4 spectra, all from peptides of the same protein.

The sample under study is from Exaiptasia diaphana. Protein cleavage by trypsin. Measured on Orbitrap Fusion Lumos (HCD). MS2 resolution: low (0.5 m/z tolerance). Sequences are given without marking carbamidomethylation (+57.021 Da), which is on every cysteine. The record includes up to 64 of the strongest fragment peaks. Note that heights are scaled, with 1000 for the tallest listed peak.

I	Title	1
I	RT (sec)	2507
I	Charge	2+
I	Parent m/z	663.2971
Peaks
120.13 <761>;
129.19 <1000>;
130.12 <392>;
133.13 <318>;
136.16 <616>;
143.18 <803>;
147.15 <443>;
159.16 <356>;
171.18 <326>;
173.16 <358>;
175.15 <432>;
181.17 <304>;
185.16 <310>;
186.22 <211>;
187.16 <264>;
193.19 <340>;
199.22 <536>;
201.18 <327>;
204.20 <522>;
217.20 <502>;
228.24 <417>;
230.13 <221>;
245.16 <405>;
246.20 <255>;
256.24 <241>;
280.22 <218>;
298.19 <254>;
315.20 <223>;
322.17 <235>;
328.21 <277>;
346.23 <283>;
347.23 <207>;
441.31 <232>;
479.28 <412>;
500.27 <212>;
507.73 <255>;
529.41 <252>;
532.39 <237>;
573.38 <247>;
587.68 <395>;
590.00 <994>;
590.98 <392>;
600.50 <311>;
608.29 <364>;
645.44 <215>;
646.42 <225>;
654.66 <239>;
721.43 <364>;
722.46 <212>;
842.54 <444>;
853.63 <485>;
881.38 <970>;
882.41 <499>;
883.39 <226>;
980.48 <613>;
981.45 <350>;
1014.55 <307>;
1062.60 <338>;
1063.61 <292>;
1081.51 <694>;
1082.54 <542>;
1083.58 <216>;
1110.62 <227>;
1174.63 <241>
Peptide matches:
1. FPTVCLECDGK, almost certain, 99%
Fragment annotation: y1-H2O 129.19, y10++ 590.00, y7 881.38, y9 1081.51, y8 980.48, y9 iso1 1082.54, y2 204.20, a2 217.20, y7 iso1 882.41, y1 147.15, y4 479.28, b2 245.16, y5 608.29, y6 721.43, y8 iso1 981.45, b3 346.23, b3-H2O 328.21, y2-NH3 187.16, precursor-H2O++ 654.66, y9-H2O++ 532.39, y7++ 441.31, y6 iso1 722.46

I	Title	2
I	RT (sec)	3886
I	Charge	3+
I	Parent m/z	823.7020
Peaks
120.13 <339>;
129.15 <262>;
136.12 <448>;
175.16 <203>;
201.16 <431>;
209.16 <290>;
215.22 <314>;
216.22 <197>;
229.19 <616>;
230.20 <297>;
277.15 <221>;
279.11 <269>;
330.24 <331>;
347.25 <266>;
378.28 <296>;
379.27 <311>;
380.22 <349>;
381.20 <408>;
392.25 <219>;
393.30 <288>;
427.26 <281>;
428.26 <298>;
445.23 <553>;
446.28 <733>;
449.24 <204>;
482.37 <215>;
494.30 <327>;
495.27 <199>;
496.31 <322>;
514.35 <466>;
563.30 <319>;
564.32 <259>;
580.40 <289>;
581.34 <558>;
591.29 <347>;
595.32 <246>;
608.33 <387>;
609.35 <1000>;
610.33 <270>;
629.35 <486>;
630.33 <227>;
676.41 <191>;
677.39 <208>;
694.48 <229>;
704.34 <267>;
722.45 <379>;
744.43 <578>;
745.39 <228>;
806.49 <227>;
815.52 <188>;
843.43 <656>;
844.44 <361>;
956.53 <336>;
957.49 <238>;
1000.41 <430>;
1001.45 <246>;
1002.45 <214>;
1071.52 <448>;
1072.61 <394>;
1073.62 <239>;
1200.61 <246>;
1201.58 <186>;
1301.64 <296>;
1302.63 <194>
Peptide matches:
1. AHPAFNTTCPATEDIVDFFCR, almost certain, 99%
Fragment annotation: y6 843.43, y5 744.43, y4 629.35, y8 1071.52, b9 1000.41, y6 iso1 844.44, imm F 120.13, y7 956.53, y10 1301.64, b2 209.16, y9 1200.61, b9 iso1 1001.45, y7 iso1 957.49, y5 iso1 745.39, y13-H2O++ 806.49, y4 iso1 630.33, y3 482.37, y1 175.16, y10 iso1 1302.63, y13++ 815.52, y9 iso1 1201.58

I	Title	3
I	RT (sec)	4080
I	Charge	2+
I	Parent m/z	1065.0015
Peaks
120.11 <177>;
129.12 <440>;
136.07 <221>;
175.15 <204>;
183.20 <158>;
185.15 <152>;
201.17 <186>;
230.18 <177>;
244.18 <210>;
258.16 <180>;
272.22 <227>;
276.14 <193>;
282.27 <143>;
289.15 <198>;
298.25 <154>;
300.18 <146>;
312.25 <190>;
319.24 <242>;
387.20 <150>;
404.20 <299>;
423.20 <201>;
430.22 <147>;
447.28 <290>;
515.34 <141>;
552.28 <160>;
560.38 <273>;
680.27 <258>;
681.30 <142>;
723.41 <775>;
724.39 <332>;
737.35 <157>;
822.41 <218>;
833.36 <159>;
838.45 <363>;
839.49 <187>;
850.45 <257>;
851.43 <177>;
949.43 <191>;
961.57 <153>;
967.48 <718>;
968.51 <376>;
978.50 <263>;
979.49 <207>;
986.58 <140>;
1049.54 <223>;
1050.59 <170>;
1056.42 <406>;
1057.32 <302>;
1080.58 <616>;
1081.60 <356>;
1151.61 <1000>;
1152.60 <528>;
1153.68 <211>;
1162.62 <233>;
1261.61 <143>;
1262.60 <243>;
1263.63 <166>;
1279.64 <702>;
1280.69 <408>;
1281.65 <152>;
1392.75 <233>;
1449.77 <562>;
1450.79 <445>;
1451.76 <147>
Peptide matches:
1. KCDFEGLQAIEDYLQSGR, almost certain, 99%
Fragment annotation: y10 1151.61, y6 723.41, y8 967.48, y11 1279.64, y9 1080.58, y13 1449.77, y10 iso1 1152.60, y13 iso1 1450.79, y11 iso1 1280.69, precursor-H2O++ 1056.42, y8 iso1 968.51, y7 838.45, y9 iso1 1081.60, y6 iso1 724.39, b3 404.20, y4 447.28, y5 560.38, b8 978.50, b5 680.27, b7 850.45, y11-NH3 1262.60, y3 319.24, y12 1392.75, b10 1162.62, b2-NH3 272.22, b9 1049.54, imm Y 136.07, a7 822.41, b8 iso1 979.49, y1 175.15, b2 289.15, y8-H2O or b16++ 949.43, y7 iso1 839.49, b7 iso1 851.43, imm F 120.11, b9 iso1 1050.59, y11-NH3 iso1 1263.63, b7-NH3 833.36, b6 737.35, b8-NH3 961.57, b3-NH3 387.20, y4-NH3 430.22, y11-H2O 1261.61, b5 iso1 681.30

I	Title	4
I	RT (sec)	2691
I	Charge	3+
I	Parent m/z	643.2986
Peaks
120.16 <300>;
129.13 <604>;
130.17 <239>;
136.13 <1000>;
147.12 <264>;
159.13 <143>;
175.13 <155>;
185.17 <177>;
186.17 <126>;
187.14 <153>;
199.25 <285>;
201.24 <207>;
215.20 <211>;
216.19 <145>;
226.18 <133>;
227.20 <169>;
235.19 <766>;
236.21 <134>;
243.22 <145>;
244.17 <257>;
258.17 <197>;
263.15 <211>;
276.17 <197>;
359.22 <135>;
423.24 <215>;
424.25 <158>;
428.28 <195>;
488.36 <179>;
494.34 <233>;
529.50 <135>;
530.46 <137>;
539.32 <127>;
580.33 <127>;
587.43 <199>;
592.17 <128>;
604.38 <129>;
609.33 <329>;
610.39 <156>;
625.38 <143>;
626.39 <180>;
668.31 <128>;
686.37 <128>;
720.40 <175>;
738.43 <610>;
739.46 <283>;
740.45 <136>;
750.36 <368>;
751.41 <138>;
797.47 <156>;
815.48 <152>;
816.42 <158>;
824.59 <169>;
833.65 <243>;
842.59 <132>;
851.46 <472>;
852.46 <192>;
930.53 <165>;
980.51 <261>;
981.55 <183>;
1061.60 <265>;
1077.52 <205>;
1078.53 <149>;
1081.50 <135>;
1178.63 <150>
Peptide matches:
1. YVDKDEPTEIEDAFEK, almost certain, 99%
Fragment annotation: imm Y 136.13, a2 235.19, y6 738.43, y1-H2O 129.13, y7 851.46, b6 750.36, y5 609.33, imm F 120.16, y6 iso1 739.46, y1 147.12, y8 980.51, y14++ 833.65, y4 494.34, y3 423.24, b2 263.15, b9 1077.52, y2-H2O 258.17, y2 276.17, y7 iso1 852.46, y8 iso1 981.55, b4-H2O 488.36, y6-H2O 720.40, y14-H2O++ 824.59, y5 iso1 610.39, y10 1178.63, b9 iso1 1078.53, b6 iso1 751.41, b9-H2O++ 530.46, y9 1081.50, b9++ 539.32

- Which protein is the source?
  GST C-terminal domain-containing protein (A0A913XX41).

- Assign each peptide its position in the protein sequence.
  FPTVCLECDGK (66-76), YVDKDEPTEIEDAFEK (77-92), KCDFEGLQAIEDYLQSGR (195-212), AHPAFNTTCPATEDIVDFFCR (213-233).

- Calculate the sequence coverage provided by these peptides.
  The sequence coverage is 66 of 269 residues, equal to 25%.